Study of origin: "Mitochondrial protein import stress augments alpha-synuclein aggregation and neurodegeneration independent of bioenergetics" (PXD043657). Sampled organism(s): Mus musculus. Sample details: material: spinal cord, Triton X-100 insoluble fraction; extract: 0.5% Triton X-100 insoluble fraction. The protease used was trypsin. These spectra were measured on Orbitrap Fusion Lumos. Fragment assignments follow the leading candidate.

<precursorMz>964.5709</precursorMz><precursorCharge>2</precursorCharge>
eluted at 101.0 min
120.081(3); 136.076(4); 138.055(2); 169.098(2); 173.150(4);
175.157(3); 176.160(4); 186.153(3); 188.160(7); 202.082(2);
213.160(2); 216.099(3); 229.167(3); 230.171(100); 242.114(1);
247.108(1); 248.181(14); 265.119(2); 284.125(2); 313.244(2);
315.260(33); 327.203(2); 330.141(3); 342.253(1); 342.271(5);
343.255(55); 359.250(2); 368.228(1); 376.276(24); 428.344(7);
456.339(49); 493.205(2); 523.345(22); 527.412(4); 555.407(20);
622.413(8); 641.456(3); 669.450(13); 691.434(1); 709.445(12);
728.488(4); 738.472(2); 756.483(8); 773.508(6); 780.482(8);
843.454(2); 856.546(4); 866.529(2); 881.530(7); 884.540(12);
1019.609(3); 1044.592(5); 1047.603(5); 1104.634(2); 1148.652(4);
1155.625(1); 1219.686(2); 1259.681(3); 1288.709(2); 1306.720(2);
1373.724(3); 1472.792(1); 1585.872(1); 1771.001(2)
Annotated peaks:
y1: 376.276
y2: 523.345
y3: 622.413
y4: 709.445
y5: 780.482
y6: 881.530
y7: 1044.592
y9: 1259.681
y10: 1373.724
y11: 1472.792
y12: 1585.872
b1: 343.255
b2: 456.339
b3: 555.407
b4: 669.450
b5: 756.483
b6: 884.540
b7: 1047.603
b8: 1148.652
b9: 1219.686
b10: 1306.720
y1-NH3: 359.250
y4-H2O: 691.434
y8-NH3: 1155.625
b5-H2O: 738.472
b6-H2O: 866.529
b10-H2O: 1288.709
a1: 315.260
a2: 428.344
a3: 527.412
a4: 641.456
a5: 728.488
a6: 856.546
a7: 1019.609
NS internal: 202.082
LV internal: 213.160
SQ internal: 216.099
YT-H2O internal: 247.108
YT internal: 265.119
LVN internal: 327.203
NSQ internal: 330.141
NSQY internal: 493.205
Imm-F: 120.081
Imm-Y: 136.076
whole tag: 230.171
Proposed peptide: [TMT6plex]-ILVNSQYTASVFK[TMT6plex] (0.99)
PTMs: a TMT 6/10/11-plex tag on the N-terminus and a TMT 6/10/11-plex tag on K13 | Formula: C84[13C]8H148N18[15N]2O24 | Calculated monoisotopic mass: 1927.1184 Da | Error: +4.6 ppm | Bonds covered: 12 of 12 | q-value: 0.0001 | Species: Mus musculus | Neutral mass: 1927.127 Da | Order taken from the database: none